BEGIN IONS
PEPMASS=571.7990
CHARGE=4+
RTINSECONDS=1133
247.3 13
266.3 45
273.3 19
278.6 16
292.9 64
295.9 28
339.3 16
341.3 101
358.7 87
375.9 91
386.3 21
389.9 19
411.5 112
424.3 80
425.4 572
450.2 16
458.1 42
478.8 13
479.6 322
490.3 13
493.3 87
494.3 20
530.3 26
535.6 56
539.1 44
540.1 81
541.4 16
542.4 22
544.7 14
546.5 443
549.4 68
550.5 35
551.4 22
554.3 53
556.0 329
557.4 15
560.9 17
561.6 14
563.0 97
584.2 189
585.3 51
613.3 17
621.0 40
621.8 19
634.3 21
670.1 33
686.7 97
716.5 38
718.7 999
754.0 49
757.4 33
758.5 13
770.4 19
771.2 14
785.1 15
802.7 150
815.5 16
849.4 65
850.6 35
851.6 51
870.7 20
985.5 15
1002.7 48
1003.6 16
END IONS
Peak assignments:
y4(2+) 358.7
y7(2+) +PM(ox)H 549.4
y9(2+) +AK(ac) 670.1
y10(2+) +P 718.7
y10(3+) 479.6
y11(2+) +A 754.0
y12(2+) +P 802.7
b2 +(tmt)-GH 424.3
b3 +C(cam) 584.2
b4(2+) +P 341.3
b6 +PA 849.4
b6(2+) 425.4
b13(3+) or a3 556.0
b3 13C 585.3
Peptide candidates:
1) (tmt)-GHC(cam)PPAPAK(ac)PM(ox)HPENK(tmt)	99%
Modifications: a TMT 6/10/11-plex tag on the N-terminus, carbamidomethylation on C3, acetylation on K9, oxidation on M11 and a TMT 6/10/11-plex tag on K16
Theoretical neutral mass: 2283.1658 Da
Precursor error: +0.5 ppm
Cleavages seen: 8 of 15
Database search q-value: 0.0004
Taxon: Homo sapiens
Order not shown by the fragments: G1-H2, A8-K9, P10-H12, P13-K16

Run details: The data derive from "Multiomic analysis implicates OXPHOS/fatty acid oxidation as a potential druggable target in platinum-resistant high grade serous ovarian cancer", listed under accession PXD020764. The sample is from Homo sapiens. Proteins were digested with trypsin. Fragment spectra were generated by CID and measured on Orbitrap Fusion. Fragment masses are of low resolution, good to about 0.5 m/z.